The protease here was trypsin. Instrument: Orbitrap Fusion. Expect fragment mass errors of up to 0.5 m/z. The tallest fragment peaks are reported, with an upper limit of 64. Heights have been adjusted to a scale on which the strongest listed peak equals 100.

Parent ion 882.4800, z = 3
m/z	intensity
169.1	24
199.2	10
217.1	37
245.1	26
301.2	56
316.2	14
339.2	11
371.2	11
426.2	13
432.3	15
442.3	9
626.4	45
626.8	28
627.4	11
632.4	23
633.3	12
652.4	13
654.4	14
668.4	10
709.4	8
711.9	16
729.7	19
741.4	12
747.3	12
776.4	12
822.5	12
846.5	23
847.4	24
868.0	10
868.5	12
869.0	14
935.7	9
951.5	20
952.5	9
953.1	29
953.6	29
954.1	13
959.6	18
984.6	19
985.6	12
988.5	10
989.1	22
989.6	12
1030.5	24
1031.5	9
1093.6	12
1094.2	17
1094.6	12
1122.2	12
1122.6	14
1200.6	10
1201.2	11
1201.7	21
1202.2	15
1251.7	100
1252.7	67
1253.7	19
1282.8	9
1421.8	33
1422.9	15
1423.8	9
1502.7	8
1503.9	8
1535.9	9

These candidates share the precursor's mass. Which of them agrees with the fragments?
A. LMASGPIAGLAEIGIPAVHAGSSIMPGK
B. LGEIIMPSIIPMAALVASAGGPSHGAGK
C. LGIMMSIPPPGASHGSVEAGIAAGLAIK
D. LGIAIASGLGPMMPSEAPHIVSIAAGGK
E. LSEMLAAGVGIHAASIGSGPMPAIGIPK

LMASGPIAGLAEIGIPAVHAGSSIMPGK, listed as A. In terms of matched b and y ions, the counts are 19 for A, 3 for B, 5 for C, 4 for D and 1 for E.

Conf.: 0.99
Labelled peaks:
217.1 → a2
245.1 → b2
301.2 → y3
316.2 → b3
432.3 → y4
442.3 → b5-H2O
626.4 → y13++
632.4 → y6
633.3 → y6 isotope
652.4 → b7-H2O
729.7 → y23+++
741.4 → b8
776.4 → y8
822.5 → b18-H2O++
847.4 → y9
868.0 → y18++
935.7 → b20++
953.1 → y20++
984.6 → y10
985.6 → y10 isotope
988.5 → y21++
1093.6 → y23++ or b12-H2O
1122.2 → y24++
1201.2 → y26++
1251.7 → y13
1252.7 → y13 isotope
1421.8 → y15
1422.9 → y15 isotope